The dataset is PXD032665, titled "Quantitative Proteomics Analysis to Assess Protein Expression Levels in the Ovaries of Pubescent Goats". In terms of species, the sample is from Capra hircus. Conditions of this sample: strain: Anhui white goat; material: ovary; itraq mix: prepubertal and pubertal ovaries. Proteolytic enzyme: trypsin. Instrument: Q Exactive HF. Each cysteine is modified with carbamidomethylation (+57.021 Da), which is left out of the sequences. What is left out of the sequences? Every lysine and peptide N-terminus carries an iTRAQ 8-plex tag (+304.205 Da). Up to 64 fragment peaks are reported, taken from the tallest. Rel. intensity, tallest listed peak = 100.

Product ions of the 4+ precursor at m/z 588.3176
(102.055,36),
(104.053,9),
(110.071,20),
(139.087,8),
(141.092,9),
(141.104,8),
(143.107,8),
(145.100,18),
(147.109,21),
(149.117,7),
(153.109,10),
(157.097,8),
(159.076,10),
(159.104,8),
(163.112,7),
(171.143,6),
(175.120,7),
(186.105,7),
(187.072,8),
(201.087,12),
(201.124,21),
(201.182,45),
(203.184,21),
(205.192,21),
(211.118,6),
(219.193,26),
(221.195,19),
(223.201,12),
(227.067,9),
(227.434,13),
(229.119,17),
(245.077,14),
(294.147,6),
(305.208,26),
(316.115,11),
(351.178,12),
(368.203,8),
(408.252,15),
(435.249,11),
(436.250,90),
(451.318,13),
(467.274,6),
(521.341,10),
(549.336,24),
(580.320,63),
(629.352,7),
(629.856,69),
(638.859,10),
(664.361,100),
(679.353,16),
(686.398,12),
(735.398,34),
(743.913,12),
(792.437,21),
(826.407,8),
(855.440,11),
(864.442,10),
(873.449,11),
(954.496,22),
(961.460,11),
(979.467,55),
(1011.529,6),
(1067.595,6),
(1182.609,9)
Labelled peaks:
- y1 +K, 451.32
- y4 +PDE, 792.44
- y8²⁺, 580.32
- y9²⁺ +V, 629.86
- y10²⁺ +I, 686.40
- y11²⁺ +D, 743.91
- b1 +M, 436.25
- b2 +L, 549.34
- b3 +D, 664.36
- b4 +A, 735.40
- b5 +E, 864.44
- b6 +D, 979.47
- b6-H2O, 961.46
- a1, 408.25
- a2, 521.34
- internal VG, 157.10
- internal DA-CO, 159.08
- internal DA, 187.07
- internal AE, 201.09
- internal LD-CO, 201.12
- internal ED-H2O, 227.07
- internal LD, 229.12
- internal ED, 245.08
- internal DAE, 316.12
- internal GT(-18.01)AR, 368.20
- imm. E, 102.06
- imm. M, 104.05
Top hit: MLDAEDIVGT(-18.01)ARPDEK [85%]
Modifications: dehydration on T10
Elemental formula: C87[13C]14H168N26[15N]2O33S
Bond coverage: 10 of 15
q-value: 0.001
Precursor neutral mass: 2349.241 Da